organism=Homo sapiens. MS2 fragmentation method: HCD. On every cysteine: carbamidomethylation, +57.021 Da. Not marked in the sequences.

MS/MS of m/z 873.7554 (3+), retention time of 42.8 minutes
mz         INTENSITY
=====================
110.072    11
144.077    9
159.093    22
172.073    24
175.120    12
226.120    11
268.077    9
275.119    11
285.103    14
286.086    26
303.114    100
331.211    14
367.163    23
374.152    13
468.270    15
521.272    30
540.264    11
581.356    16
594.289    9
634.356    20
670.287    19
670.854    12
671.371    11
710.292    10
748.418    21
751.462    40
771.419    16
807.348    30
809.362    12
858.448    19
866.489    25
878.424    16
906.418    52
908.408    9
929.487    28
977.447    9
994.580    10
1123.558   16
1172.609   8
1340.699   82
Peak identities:
H immonium	110.072
a2	144.077
b2	172.073
y1	175.120
int(PAG)	226.120
a3	275.119
b3-18	285.103
b3-17	286.086
b3	303.114
int(PPGD)	367.163
b4	374.152
y5	521.272
y6	634.356
y14(2+)	670.854
y7	771.419
y8	858.448
y9	929.487
y23(2+)	1123.558
y12	1172.609
y14	1340.699
Leading candidate: NGMAPPGDTAMHVPAGSVASHLGTTSR (90%)
Monoisotopic mass: 2618.2330 Da; Share of listed intensity explained: 58%; Backbone bonds with an ion: 11 of 26; Source protein: Tumor necrosis factor ligand superfamily member 8 (TNFSF8, P32971); Position in protein: 10-36; Species: Homo sapiens; Residues whose order the peaks leave open: N1-G2, P5-V13, P14-A15, G16-V18, G23-S26